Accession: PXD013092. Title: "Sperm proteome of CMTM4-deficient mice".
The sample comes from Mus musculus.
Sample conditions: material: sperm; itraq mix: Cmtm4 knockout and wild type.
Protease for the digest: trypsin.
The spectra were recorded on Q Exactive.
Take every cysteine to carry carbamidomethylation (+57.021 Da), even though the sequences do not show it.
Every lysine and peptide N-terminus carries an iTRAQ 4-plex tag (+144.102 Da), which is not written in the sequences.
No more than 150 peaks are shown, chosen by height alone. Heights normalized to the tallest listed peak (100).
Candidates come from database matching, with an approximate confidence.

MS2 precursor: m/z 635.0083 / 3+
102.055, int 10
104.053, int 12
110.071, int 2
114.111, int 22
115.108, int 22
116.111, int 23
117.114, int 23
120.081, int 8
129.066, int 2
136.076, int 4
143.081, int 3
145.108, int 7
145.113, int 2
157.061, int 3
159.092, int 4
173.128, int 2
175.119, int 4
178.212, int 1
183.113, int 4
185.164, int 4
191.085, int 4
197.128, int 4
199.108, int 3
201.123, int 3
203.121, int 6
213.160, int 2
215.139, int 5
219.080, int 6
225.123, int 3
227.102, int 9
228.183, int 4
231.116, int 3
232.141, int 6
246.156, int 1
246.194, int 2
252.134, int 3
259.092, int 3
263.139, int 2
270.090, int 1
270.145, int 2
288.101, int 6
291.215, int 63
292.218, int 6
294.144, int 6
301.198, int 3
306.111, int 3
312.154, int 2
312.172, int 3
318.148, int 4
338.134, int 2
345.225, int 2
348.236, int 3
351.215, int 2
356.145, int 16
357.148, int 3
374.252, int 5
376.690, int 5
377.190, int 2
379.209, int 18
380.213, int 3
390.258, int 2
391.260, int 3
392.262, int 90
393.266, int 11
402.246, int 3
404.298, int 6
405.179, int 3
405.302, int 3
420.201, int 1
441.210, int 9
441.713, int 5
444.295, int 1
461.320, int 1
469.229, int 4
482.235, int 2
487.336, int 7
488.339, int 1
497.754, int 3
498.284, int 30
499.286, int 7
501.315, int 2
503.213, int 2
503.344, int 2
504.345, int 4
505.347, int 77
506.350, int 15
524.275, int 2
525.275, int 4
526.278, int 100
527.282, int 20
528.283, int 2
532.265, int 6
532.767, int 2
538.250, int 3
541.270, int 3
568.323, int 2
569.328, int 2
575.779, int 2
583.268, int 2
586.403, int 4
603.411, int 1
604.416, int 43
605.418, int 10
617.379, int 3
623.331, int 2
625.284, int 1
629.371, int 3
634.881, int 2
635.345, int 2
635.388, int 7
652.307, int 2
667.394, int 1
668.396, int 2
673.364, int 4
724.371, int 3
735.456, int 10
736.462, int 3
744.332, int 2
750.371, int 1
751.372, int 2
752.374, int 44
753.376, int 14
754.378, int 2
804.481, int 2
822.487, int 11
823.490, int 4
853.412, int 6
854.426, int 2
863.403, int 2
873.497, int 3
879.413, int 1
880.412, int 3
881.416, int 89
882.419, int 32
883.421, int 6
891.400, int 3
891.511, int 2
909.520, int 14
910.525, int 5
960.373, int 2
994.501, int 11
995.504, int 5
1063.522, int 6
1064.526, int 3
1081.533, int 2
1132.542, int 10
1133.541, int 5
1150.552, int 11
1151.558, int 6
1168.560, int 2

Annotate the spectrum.
291.215 -> y1; 392.262 -> y2; 505.347 -> y3; 604.416 -> y4; 735.456 -> y5; 822.487 -> y6; 909.520 -> y7; 232.141 -> b1; 379.209 -> b2; 526.278 -> b3; 623.331 -> b4; 752.374 -> b5; 881.416 -> b6; 994.501 -> b7; 1081.533 -> b8; 1168.560 -> b9; 374.252 -> y2-H2O; 487.336 -> y3-H2O; 586.403 -> y4-H2O; 804.481 -> y6-H2O; 891.511 -> y7-H2O; 863.403 -> b6-H2O; 1063.522 -> b8-H2O; 1150.552 -> b9-H2O; 351.215 -> a2; 498.284 -> a3; 173.128 -> int(IS-CO); 183.113 -> int(IS-H2O); 185.164 -> int(VL-CO); 191.085 -> int(SM-CO); 197.128 -> int(LT-H2O); 199.108 -> int(PE-CO); 201.123 -> int(IS); 203.121 -> int(MV-CO); 213.160 -> int(VL); 215.139 -> int(LT); 219.080 -> int(SM); 227.102 -> int(PE); 231.116 -> int(MV); 259.092 -> int(EE); 288.101 -> int(SSM-H2O); 306.111 -> int(SSM); 318.148 -> int(SMV); 338.134 -> int(PEE-H2O); 356.145 -> int(PEE); 405.179 -> int(SSMV); 469.229 -> int(PEEI); 503.213 -> int(FPEE); 102.055 -> immonium E; 104.053 -> immonium M; 120.081 -> immonium F; 145.108 -> cleaved tag; 114.111 -> reporter; 115.108 -> reporter; 116.111 -> reporter; 117.114 -> reporter; 292.218 -> y1 iso1; 357.148 -> int(PEE) iso1; 380.213 -> b2 iso1; 393.266 -> y2 iso1; 488.339 -> y3-H2O iso1; 499.286 -> a3 iso1; 506.350 -> y3 iso1; 527.282 -> b3 iso1; 528.283 -> b3 iso2; 605.418 -> y4 iso1; 736.462 -> y5 iso1; 753.376 -> b5 iso1; 754.378 -> b5 iso2; 823.490 -> y6 iso1; 882.419 -> b6 iso1; 883.421 -> b6 iso2; 910.525 -> y7 iso1; 995.504 -> b7 iso1; 1064.526 -> b8-H2O iso1; 1151.558 -> b9-H2O iso1

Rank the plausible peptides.
SFFPEEISSMVLTK
Match probability: 0.99

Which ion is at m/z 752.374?
What appears at m/z 752.374 is b5, namely the first 5 residues (SFFPE), charge 1+.

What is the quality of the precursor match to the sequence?
The expected m/z is 635.0090, making the error -1.1 ppm.

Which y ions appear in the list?
y1, y2, y3, y4, y5, y6 and y7.